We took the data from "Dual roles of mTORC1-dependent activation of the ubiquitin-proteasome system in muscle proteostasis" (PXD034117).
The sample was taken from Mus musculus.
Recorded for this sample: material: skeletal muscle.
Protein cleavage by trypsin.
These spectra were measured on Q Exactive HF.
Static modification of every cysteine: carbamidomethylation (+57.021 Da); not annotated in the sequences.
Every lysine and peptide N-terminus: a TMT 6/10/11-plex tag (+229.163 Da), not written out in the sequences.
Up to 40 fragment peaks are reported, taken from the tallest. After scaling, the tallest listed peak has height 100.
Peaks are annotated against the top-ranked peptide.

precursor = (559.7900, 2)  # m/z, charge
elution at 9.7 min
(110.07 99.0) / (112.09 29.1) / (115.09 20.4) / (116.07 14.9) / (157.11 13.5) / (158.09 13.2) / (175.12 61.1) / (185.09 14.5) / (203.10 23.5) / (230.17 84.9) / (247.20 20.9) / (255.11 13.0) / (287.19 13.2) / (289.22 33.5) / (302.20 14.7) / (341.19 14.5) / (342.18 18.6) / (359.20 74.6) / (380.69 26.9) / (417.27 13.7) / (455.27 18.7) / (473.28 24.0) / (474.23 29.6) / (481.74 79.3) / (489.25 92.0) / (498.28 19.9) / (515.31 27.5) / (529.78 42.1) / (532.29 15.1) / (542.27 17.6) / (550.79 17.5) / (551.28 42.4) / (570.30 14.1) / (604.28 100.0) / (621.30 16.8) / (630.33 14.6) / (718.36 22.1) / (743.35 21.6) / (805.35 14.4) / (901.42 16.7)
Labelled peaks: 175.12 (y(1)); 359.20 (y(3)); 515.31 (y(4)); 630.33 (y(5)); 287.19 (b(1)); 489.25 (b(3)); 604.28 (b(4)); 380.69 (b(5)^2+); 157.11 (y(1)-H2O); 158.09 (y(1)-NH3); 341.19 (y(3)-H2O); 342.18 (y(3)-NH3); 498.28 (y(4)-NH3); 743.35 (b(5)-NH3); 550.79 (p-H2O^2+); 551.28 (p-NH3^2+); 185.09 (internal PS); 112.09 (Imm-R-NH3); 230.17 (whole tag)
Peptide: GSDDRPSR
Certainty: 0.90
Lower-ranked matches: none found
Modified residues: only the fixed ones; Formula: C41[13C]4H76N15[15N]O17; Theoretical neutral mass: 1117.5679 Da; Error: -2.2 ppm; Share of listed intensity explained: 55%; Protein: Calpain-3 (Capn3, Q64691); Protein positions: 308-315; Organism: Mus musculus; Neutral mass: 1117.565 Da; Order taken from the database: S2-D3, P6-S7